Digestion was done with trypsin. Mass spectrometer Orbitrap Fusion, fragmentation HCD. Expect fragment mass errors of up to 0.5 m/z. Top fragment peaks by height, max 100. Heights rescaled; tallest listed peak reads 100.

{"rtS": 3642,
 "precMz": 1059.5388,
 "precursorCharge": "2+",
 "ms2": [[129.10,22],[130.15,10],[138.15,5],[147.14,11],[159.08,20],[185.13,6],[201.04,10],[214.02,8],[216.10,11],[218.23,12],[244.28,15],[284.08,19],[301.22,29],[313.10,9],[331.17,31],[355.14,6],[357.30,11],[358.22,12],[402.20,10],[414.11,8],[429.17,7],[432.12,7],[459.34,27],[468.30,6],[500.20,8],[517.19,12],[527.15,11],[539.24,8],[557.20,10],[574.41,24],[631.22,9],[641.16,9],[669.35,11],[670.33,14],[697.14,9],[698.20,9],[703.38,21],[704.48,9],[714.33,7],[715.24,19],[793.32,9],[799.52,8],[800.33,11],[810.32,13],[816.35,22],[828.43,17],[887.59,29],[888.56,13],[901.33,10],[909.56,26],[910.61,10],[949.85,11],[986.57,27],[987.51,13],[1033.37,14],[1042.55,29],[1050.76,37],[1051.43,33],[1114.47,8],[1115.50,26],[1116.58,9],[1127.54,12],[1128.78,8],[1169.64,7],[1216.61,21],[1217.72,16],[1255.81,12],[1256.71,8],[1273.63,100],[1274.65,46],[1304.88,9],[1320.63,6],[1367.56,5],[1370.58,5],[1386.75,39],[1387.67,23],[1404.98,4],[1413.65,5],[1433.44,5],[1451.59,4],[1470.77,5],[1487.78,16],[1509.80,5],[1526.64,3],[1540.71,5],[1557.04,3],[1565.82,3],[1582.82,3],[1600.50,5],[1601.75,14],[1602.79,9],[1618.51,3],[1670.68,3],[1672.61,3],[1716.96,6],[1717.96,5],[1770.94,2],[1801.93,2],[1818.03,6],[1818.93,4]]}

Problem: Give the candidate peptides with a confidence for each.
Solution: WNTDNTLGTEVALEDKLAK (99%)

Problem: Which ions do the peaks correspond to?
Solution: y1-H2O+ = 129.10; y1+ = 147.14; y2-NH3+ = 201.04; y2+ = 218.23; b2-NH3+ = 284.08; b2+ = 301.22; y3-H2O+ = 313.10; y3+ = 331.17; b3+ = 402.20; y4+ = 459.34; b4-NH3+ = 500.20; b4+ = 517.19; y5+ = 574.41; b5+ = 631.22; y6+ = 703.38; y6+ iso1 = 704.48; b6-H2O+ = 714.33; b6-NH3+ = 715.24; y7-NH3+ = 799.52; y7+ = 816.35; b7-NH3+ = 828.43; y8+ = 887.59; y8+ iso1 = 888.56; y17++ = 909.56; y9+ = 986.57; y9+ iso1 = 987.51; p-H2O++ = 1050.76; p-NH3++ = 1051.43; b10-H2O+ = 1114.47; y10+ = 1115.50; y10+ iso1 = 1116.58; y11+ = 1216.61; y11+ iso1 = 1217.72; y12+ = 1273.63; y12+ iso1 = 1274.65; y13+ = 1386.75; y13+ iso1 = 1387.67; y14-NH3+ = 1470.77; y14+ = 1487.78; b14-H2O+ = 1526.64; y15+ = 1601.75; y15+ iso1 = 1602.79; y16+ = 1716.96; y16+ iso1 = 1717.96; b16-NH3+ = 1770.94; y17+ = 1818.03; y17+ iso1 = 1818.93

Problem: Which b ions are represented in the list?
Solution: b2, b3, b4 and b5.

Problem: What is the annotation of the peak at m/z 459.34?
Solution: That peak, m/z 459.34, is y4+: the last 4 residues (KLAK), charge 1+.